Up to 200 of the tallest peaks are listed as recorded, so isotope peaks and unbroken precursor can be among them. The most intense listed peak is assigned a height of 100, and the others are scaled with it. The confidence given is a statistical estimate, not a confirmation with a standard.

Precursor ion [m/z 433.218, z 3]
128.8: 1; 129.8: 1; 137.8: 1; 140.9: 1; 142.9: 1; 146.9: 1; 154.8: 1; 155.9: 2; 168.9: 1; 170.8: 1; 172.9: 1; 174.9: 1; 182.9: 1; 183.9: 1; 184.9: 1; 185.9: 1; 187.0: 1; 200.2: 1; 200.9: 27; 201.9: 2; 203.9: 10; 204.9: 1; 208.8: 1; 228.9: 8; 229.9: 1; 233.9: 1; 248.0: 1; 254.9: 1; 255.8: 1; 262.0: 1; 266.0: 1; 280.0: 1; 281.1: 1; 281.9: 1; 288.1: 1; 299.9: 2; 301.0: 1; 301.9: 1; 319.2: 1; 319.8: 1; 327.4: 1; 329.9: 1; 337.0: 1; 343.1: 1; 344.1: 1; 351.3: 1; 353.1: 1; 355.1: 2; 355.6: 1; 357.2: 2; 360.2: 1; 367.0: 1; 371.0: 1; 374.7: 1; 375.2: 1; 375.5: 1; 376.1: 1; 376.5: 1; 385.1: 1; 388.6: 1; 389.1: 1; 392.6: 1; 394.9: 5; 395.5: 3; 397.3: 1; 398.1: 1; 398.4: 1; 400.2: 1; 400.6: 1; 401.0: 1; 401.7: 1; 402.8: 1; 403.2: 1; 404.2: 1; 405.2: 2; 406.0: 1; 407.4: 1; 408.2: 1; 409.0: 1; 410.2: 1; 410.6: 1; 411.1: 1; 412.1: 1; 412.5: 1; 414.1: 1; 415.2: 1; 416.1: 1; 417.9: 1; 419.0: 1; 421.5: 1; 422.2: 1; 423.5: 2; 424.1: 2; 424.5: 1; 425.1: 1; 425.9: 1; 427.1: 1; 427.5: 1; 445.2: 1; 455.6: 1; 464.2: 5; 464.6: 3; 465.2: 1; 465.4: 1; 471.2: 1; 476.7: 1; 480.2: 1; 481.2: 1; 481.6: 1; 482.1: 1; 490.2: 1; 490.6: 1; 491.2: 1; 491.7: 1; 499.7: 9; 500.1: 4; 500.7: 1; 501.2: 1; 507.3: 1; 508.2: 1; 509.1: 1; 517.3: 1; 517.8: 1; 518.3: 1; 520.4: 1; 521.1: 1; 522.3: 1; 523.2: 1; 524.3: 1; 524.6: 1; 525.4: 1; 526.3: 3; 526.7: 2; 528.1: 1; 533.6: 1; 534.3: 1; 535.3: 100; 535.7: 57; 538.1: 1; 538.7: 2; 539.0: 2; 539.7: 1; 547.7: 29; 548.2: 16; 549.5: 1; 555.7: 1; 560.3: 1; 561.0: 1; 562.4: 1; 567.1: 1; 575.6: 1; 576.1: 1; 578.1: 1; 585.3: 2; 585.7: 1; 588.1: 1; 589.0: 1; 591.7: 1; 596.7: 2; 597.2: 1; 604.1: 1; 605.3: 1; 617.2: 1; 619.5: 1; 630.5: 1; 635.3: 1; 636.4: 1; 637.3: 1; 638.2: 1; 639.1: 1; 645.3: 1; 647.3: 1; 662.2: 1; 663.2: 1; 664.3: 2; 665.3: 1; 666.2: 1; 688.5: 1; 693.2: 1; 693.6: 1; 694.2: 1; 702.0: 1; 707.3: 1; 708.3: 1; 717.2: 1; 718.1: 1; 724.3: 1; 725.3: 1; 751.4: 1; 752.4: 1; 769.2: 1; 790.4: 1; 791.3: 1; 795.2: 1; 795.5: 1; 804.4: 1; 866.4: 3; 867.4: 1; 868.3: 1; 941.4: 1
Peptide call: DIAAHKDDLDGK (almost certain)
PTMs: none; Theoretical neutral mass: 1296.6310 Da; Neutral mass: 1296.632 Da; Order not fixed by the main ion series: K6-D8, L9-D10, G11-K12
Matched peaks:
- 535.3: y10 2+
- 547.7: b10 2+
- 200.9: a2
- 203.9: y2
- 499.7: y9 2+
- 228.9: b2
- 394.9: y11 3+
- 464.2: y8 2+
- 866.4: b8
- 395.5: y7 2+
- 526.3: y10-H2O 2+
- 867.4: b8 isotope

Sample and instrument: The material is from Rhizobium cf. leguminosarum. The proteins underwent trypsin digestion. Recorded with CID fragmentation (instrument: LTQ Orbitrap Elite). The fragment scans are low resolution (about ±0.5 m/z).